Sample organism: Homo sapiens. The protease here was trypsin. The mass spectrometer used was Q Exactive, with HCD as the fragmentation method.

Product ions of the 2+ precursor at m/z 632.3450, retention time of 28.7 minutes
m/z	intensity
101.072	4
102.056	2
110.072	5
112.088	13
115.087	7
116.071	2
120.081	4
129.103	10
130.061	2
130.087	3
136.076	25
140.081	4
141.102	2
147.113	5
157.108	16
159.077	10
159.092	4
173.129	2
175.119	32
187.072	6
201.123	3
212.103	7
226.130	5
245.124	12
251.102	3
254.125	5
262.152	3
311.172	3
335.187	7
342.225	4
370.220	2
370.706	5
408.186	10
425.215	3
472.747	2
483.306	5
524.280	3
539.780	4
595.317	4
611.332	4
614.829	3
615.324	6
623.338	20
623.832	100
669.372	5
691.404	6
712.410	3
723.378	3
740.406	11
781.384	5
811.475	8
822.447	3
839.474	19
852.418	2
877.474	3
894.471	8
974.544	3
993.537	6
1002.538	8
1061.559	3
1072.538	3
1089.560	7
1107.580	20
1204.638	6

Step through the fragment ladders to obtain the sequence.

Precursor neutral mass is 1262.675 Da (m/z 632.3450, charge state 2+).

Here is the y series, read from the C-terminus and starting from water plus a proton (19.018):
y1 175.119: +156.101 = R
y2 262.152: +87.033 = S
y3 425.215: +163.063 = Y
y4 524.280: +99.065 = V
y5 595.317: +71.037 = A
y6 781.384: +186.067 = E(+57.02)
y7 894.471: +113.087 = L/I
y8 993.537: +99.066 = V
y9 1107.580: +114.043 = N
The gap from the last y ion to the whole peptide (MH+) is 156.10, which corresponds to R

b series from the N-terminal end, starting value H+ (1.007):
b(n) 370.220: +369.213 = a gap of unknown composition
b(n) 483.306: +113.086 = L/I
b(n) 669.372: +186.066 = E(+57.02)
b(n) 740.406: +71.034 = A
b(n) 839.474: +99.068 = V
b(n) 1002.538: +163.064 = Y
b(n) 1089.560: +87.022 = S
From the end of the b ladder to the whole peptide (MH+, less water): 156.11 = R

Peptide: RNVIE(+57.02)AVYSR | calculated mass: 1262.673 Da. Telling L from I takes more than these masses.

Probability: 0.90
Ions assigned: Imm-R-NH3 (112.088); Imm-Y (136.076); y1-H2O+ (157.108); y1+ (175.119); y2-NH3+ (245.124); internal YS (251.102); b2-NH3+ (254.125); y2+ (262.152); b5++ (335.187); a3+ (342.225); b3+ (370.220); b6++ (370.706); y3-NH3+ (408.186); y3+ (425.215); b4+ (483.306); y4+ (524.280); y5+ (595.317); precursor-H2O++ (623.338); precursor-NH3++ (623.832); b5+ (669.372); a6+ (712.410); b6-NH3+ (723.378); b6+ (740.406); y6+ (781.384); a7+ (811.475); b7-NH3+ (822.447); b7+ (839.474); y7+ (894.471); a8+ (974.544); y8+ (993.537); b8+ (1002.538); b9-NH3+ (1072.538); b9+ (1089.560); y9+ (1107.580)